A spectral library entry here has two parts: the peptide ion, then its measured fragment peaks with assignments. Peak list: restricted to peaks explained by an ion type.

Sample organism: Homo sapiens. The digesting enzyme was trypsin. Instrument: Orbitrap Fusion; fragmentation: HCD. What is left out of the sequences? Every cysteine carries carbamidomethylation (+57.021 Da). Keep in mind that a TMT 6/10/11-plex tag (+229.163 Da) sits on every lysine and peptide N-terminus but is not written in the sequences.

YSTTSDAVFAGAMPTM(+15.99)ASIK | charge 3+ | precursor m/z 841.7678
120.081(399) [immonium F]
171.113(55) [int AV]
199.108(63) [int PT]
219.113(82) [int FA]
230.170(282) [tag ion]
276.134(174) [int FAG]
347.172(43) [int FAGA]
376.276(490) [y1]
393.234(53) [b1]
464.787(49) [y7-CH4SO 2+]
489.360(190) [y2]
496.787(205) [y7 2+]
562.308(61) [y8 2+]
576.392(368) [y3]
581.314(46) [b3]
647.430(364) [y4]
682.362(94) [b4]
730.472(74) [y5-CH4SO]
769.400(61) [b5]
794.468(75) [y5]
820.437(70) [y14 2+]
831.517(54) [y6-CH4SO]
884.421(539) [b6]
895.513(62) [y6]
928.568(661) [y7-CH4SO]
955.458(965) [b7]
974.555(47) [y7-H2O]
992.566(517) [y7]
1026.531(57) [a8]
1036.515(38) [b8-H2O]
1054.526(999) [b8]
1059.611(127) [y8-CH4SO]
1123.611(84) [y8]
1187.670(94) [y10-CH4SO]
1201.591(187) [b9]
1251.656(72) [y10]
1272.628(122) [b10]
1329.650(129) [b11]
1400.688(183) [b12]
1531.732(57) [b13]
Estimated probability: 99%